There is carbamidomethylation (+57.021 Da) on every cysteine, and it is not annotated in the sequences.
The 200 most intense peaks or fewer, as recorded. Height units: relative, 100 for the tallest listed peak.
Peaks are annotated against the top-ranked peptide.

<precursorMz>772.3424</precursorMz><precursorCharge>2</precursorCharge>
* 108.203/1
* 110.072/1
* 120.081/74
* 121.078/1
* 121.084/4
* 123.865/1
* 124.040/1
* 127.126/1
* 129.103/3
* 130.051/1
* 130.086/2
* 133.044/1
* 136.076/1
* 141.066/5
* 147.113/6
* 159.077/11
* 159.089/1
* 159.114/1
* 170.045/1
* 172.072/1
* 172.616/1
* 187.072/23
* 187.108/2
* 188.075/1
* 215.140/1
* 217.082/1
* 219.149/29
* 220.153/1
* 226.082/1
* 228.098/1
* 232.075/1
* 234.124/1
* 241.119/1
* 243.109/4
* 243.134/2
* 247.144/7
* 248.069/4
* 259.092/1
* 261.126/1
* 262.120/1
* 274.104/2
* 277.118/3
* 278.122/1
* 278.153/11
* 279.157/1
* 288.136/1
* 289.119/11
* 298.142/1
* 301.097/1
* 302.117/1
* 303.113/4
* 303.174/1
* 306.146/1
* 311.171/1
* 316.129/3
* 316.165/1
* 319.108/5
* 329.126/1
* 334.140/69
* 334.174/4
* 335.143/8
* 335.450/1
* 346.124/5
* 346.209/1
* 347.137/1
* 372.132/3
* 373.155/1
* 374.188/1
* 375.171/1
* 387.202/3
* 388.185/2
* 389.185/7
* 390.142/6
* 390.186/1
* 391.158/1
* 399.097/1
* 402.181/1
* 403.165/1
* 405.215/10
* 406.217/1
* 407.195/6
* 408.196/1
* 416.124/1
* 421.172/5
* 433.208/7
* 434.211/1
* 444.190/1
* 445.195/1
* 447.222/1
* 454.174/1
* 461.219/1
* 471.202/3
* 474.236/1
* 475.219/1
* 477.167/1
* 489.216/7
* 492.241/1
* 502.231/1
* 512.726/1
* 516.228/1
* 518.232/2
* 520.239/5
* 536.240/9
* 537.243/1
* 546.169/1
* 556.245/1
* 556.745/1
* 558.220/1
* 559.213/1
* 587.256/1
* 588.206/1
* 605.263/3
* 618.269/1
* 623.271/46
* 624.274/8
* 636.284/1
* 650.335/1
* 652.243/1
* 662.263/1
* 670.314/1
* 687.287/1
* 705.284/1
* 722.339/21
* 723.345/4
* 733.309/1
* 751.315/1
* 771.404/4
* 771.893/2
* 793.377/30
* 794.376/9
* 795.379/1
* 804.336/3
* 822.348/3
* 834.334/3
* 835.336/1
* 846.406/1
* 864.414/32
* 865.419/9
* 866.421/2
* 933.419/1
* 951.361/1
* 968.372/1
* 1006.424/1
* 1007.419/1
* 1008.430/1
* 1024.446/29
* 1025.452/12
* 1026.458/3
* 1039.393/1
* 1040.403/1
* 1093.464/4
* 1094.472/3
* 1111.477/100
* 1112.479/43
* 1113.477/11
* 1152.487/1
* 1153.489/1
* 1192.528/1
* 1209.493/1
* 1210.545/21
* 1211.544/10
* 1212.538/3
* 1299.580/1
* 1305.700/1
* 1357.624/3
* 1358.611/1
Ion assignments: 147.11 [y1 +K], 278.15 [y2 +M], 407.20 [y3 +E], 536.24 [y4 +E], 623.27 [y5 +S], 722.34 [y6 +V], 793.38 [y7 +A], 864.41 [y8 +A], 1024.45 [y9 +C], 512.73 [y9++], 1111.48 [y10 +S], 556.25 [y10++], 1210.55 [y11 +V], 1357.62 [y12 +F], 187.07 [b2 +GE], 334.14 [b3 +F], 433.21 [b4 +V], 520.24 [b5 +S], 751.32 [b7 +CA], 822.35 [b8 +A], 129.10 [y1-H2O], 130.09 [y1-NH3], 261.13 [y2-NH3], 389.19 [y3-H2O], 518.23 [y4-H2O], 605.26 [y5-H2O], 388.19 [y7-H2O++], 846.41 [y8-H2O], 1007.42 [y9-NH3], 1093.46 [y10-H2O], 1192.53 [y11-H2O], 316.13 [b3-H2O], 502.23 [b5-H2O], 662.26 [b6-H2O], 804.34 [b8-H2O], 159.08 [a2], 306.15 [a3], 405.22 [a4], 159.11 [internal VS-CO], 187.11 [internal VS], 217.08 [internal SE], 219.15 [internal FV-CO], 232.08 [internal CA], 247.14 [internal FV], 248.07 [internal SC], 259.09 [internal EE], 277.12 [internal EF], 301.10 [internal SCA-H2O], 303.11 [internal CAA], 316.17 [internal FVS-H2O], 319.11 [internal SCA], 329.13 [internal VSC-H2O], 334.17 [internal FVS], 346.12 [internal SEE], 347.14 [internal VSC], 390.14 [internal SCAA], 402.18 [internal CAAV], 445.20 [internal VSEE], 477.17 [internal SEEM], 120.08 [immonium F], 133.04 [immonium C(cam)], 121.08 [immonium F 13C], 188.08 [b2 13C], 220.15 [internal FV-CO 13C], 278.12 [internal EF 13C], 279.16 [y2 13C], 335.14 [b3 13C], 390.19 [y3-H2O 13C], 406.22 [a4 13C], 408.20 [y3 13C], 434.21 [b4 13C], 537.24 [y4 13C], 556.75 [y10++ 13C], 624.27 [y5 13C], 723.35 [y6 13C], 794.38 [y7 13C], 795.38 [y7 13C2], 865.42 [y8 13C], 866.42 [y8 13C2], 1008.43 [y9-NH3 13C], 1025.45 [y9 13C], 1026.46 [y9 13C2], 1094.47 [y10-H2O 13C], 1112.48 [y10 13C], 1113.48 [y10 13C2], 1211.54 [y11 13C], 1212.54 [y11 13C2]
Peptide call: GEFVSCAAVSEEMK
P(correct): 0.99
Calculated monoisotopic mass: 1542.6694 Da
Precursor mass error: +0.5 ppm
Intensity explained: 88%
Backbone bonds with an ion: 12 of 13

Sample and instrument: Experimental condition: organism: Helicobacter pylori. Protein digestion was performed with trypsin.